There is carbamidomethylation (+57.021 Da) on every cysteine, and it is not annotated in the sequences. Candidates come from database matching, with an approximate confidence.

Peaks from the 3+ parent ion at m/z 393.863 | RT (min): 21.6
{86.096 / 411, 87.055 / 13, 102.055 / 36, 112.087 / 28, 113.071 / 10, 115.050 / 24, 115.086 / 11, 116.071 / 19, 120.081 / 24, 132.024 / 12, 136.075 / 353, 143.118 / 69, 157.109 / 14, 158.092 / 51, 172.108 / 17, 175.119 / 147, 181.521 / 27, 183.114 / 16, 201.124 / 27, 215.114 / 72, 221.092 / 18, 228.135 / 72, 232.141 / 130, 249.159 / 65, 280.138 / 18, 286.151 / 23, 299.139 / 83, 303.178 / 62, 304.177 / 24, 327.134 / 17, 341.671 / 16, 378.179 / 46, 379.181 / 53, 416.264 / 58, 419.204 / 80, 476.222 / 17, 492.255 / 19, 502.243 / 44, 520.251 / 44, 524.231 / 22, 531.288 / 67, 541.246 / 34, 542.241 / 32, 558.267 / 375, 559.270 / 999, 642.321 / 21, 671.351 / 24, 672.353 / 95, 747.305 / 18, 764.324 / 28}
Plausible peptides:
#1 RFDTEDIQR (prob. 99%)
Mods: none
Chemical formula: C49H78N16O18
Theoretical neutral mass: 1178.5680 Da
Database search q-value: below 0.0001
Source protein: Serine aminopeptidase S33 domain-containing protein (TGME49_286580, S8F5C0)
Residues: 721-729
Organism: Toxoplasma gondii
Observed mass: 1178.567 Da
Residues the ladder does not order: R1-F2
Identified fragments: 175.119 (y1), 303.178 (y2), 416.264 (y3), 531.288 (y4), 304.177 (b2), 419.204 (b3), 520.251 (b4), 764.324 (b6), 157.109 (y1-H2O), 158.092 (y1-NH3), 286.151 (y2-NH3), 642.321 (y5-H2O), 502.243 (b4-H2O), 492.255 (a4), 86.096 (immonium L/I), 102.055 (immonium E), 112.087 (immonium R-NH3), 120.081 (immonium F)

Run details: The sample was prepared from Toxoplasma gondii ME49. Recorded for this sample: strain: ME49; extract: in-gel tryptic digest. Peptides were generated by digestion with trypsin. Instrument for these spectra: Orbitrap Eclipse.